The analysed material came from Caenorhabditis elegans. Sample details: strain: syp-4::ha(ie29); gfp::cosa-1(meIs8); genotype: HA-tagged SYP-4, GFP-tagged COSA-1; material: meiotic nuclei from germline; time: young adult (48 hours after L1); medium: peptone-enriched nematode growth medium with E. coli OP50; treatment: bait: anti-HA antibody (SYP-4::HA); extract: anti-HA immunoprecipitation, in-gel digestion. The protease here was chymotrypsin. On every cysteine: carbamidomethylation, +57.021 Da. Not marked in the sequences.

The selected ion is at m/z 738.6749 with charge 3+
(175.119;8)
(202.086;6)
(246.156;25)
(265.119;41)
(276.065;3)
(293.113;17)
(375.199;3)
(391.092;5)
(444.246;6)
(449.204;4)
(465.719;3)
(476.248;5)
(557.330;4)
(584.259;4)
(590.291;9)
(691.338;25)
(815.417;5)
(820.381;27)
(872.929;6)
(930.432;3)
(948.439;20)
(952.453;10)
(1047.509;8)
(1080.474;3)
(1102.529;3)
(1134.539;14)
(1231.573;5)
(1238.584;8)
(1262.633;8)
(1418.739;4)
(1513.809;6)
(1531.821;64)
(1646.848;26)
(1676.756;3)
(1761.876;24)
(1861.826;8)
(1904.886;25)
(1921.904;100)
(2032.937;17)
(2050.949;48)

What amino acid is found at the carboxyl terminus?
R, arginine.

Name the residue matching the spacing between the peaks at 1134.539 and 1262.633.
Gap of 128.094 observed, consistent with residue mass 128.095 for lysine (K).

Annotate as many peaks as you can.
175.119 y1, 246.156 y2, 265.119 a2, 276.065 internal CD, 293.113 b2, 375.199 y3, 391.092 internal CDD, 465.719 y8-H2O++, 476.248 y4, 584.259 b9++, 590.291 y5, 691.338 y6, 815.417 y14-NH3++, 820.381 y7, 872.929 y15-NH3++, 930.432 y8-H2O, 948.439 y8, 952.453 y16-H2O++, 1047.509 y9, 1080.474 b8, 1134.539 y10, 1262.633 y11, 1418.739 y12, 1513.809 y13-H2O, 1531.821 y13, 1646.848 y14, 1761.876 y15, 1904.886 y16-NH3, 1921.904 y16, 2032.937 y17-H2O, 2050.949 y17

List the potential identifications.
YECDDLRKSVQETNTEAR
Match probability: 0.99